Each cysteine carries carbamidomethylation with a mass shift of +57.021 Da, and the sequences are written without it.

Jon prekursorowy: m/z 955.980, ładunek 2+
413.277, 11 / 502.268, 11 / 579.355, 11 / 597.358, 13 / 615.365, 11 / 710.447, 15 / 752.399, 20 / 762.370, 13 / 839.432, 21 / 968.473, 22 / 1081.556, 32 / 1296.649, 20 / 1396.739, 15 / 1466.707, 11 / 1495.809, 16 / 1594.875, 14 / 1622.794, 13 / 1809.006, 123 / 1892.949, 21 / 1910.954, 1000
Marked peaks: 1466.707 y12, 762.370 y13 2+, 1622.794 y14, 502.268 b5, 1910.954 prec
ID: (+27.99)-IFVGGIKEDTEEYNLR 0.35 or other 0.65
Measured neutral mass: 1909.945 Da

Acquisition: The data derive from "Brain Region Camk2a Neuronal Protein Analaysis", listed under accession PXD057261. The sample is from Mus musculus. Sample details: extract: BONCAT-labelled protein enrichment (DBCO beads). Enzyme used for proteolysis: trypsin. Instrument: timsTOF Pro.